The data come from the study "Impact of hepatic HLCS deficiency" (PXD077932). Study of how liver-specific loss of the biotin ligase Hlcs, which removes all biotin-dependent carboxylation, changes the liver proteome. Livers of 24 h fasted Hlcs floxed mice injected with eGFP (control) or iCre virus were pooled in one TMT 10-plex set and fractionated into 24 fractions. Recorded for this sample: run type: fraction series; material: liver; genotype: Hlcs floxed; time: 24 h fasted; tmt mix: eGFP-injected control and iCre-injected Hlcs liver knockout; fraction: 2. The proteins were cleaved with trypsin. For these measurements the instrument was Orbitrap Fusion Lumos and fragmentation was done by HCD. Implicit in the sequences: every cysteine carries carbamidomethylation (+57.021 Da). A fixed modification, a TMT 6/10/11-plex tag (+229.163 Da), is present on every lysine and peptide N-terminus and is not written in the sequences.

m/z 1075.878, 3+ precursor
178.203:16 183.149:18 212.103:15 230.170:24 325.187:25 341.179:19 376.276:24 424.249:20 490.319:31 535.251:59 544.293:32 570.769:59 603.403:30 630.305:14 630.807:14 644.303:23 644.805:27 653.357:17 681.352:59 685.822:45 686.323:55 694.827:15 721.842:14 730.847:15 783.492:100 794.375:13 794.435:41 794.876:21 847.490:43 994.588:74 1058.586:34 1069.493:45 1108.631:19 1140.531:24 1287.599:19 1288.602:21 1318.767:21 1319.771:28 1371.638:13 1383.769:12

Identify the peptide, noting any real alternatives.
EANHLCDAFTAQAGQPINPNPM[+15.9949]LNK (confidence 99%)

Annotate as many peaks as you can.
y1+ 376.276, y2+ 490.319, y3+ 603.403, y5+ 847.490, y5++ 424.249, y7+ 1058.586, b3+ 544.293, b4+ 681.352, b4++ 341.179, b5+ 794.435, b7+ 1069.493, b7++ 535.251, b8+ 1140.531, b8++ 570.769, b9+ 1287.599, b9++ 644.303, b10++ 694.827, b12++ 794.375, y5-CH4SO+ 783.492, y7-CH4SO+ 994.588, y8-CH4SO+ 1108.631, y10-CH4SO+ 1318.767, b10-H2O++ 685.822, a4+ 653.357, internal-NP 212.103, internal-PIN 325.187, tag ion 230.170, b9++ iso1 644.805, b10-H2O++ iso1 686.323, b12++ iso1 794.876, b9+ iso1 1288.602, y10-CH4SO+ iso1 1319.771